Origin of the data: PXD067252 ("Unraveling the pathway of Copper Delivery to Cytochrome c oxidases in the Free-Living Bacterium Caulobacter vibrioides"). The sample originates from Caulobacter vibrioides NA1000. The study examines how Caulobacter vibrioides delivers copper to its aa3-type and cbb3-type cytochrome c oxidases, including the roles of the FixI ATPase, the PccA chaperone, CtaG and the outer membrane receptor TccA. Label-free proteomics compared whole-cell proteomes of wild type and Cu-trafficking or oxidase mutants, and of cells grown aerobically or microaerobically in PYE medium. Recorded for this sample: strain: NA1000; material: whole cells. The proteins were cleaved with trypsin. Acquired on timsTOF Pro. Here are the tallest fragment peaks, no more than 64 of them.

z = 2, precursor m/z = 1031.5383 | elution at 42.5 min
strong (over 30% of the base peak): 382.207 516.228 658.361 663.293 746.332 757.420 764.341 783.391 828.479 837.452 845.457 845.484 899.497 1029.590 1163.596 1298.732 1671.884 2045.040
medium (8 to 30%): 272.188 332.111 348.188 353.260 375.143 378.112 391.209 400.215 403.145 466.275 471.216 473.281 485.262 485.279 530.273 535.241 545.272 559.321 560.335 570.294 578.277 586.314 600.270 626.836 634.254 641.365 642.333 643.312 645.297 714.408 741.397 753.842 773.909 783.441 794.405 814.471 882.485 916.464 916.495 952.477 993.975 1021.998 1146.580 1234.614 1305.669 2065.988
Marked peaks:
473.281,y4+
845.457,y7+ +PQF
916.495,y8+ +A
1029.590,y9+ +I
1298.732,y12+ +PTA
773.909,y14++ +FT
403.145,b4+
516.228,b5+ +I
663.293,b6+ +F
764.341,b7+ +T
746.332,b7-H2O+
Interpretation: ADSEIFTPTAIAPQFVQAR
Chance of being right: 90%
Calculated mass: 2061.0531 Da
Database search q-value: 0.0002
From protein: 2-keto-4-pentenoate hydratase family protein (CCNA_01577, A0A0H3C8F6)
Location: 6-24
Protein's organism: Caulobacter vibrioides
Neutral mass: 2061.062 Da